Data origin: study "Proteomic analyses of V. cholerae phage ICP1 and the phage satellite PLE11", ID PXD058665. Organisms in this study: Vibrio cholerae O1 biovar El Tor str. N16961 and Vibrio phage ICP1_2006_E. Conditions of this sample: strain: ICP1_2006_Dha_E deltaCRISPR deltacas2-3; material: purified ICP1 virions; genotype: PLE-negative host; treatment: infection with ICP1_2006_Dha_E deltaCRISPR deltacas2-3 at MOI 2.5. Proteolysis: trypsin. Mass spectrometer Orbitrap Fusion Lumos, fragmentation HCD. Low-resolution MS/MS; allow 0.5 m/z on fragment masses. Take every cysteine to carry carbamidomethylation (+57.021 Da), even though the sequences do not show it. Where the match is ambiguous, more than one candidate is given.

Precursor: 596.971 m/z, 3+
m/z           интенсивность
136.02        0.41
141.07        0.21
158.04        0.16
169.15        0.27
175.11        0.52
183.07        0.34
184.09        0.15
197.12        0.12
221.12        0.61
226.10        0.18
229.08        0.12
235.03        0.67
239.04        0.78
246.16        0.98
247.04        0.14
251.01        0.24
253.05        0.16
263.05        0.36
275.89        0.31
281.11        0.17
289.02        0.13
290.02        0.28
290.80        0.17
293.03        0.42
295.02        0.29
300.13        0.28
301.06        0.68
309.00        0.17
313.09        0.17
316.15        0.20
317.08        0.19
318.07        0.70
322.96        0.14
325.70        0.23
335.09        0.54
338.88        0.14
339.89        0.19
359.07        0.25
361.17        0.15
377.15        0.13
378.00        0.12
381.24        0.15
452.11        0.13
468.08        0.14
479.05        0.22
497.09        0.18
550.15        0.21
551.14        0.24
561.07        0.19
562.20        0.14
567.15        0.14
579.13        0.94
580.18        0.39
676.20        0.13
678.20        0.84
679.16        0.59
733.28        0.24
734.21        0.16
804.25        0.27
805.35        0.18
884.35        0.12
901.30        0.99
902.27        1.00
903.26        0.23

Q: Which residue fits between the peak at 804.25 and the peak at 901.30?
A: The observed gap, 97.05, agrees with the residue mass of proline (P), 97.05.

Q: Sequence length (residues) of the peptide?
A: It has 17 residues.

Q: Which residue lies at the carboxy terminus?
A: Arginine (R).

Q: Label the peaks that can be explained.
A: 901.30 [y9]; 246.16 [y2]; 678.20 [b6]; 175.11 [y1]; 295.02 [y5++]; 804.25 [y8]; 733.28 [y7]; 550.15 [b5]; 158.04 [y1-NH3]; 361.17 [y3]; 676.20 [y6]; 229.08 [y2-NH3]; 197.12 [b2]; 884.35 [y9-NH3]

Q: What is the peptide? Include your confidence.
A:
1. VPTHDQPIPAGSVEDAR | 99%

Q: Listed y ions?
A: y1, y2, y3, y5, y6, y7, y8 and y9.